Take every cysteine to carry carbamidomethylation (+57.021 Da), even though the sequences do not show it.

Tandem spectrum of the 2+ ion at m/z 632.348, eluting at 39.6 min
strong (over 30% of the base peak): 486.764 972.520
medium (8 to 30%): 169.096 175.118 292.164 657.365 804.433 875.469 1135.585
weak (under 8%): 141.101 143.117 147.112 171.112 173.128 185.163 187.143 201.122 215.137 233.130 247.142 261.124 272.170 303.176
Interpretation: KYPAFGNLTPR [secure]
Modified residues: none | Elemental formula: C59H90N16O15 | Calculated monoisotopic mass: 1262.6772 Da | Intensity explained: 86% | Precursor neutral mass: 1262.681 Da
Annotated peaks: 175.118 = y1; 272.170 = y2; 657.365 = y6; 804.433 = y7; 875.469 = y8; 972.520 = y9; 486.764 = y9^2; 1135.585 = y10; 292.164 = b2; 141.101 = PA-CO internal; 169.096 = PA internal; 187.143 = LT-CO internal; 215.137 = LT internal

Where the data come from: Sample details: organism: Homo sapiens; material: dental calculus (archaeological); extract: SP3 protein extraction, trypsin digest. Proteolysis: trypsin. MS used: Q Exactive.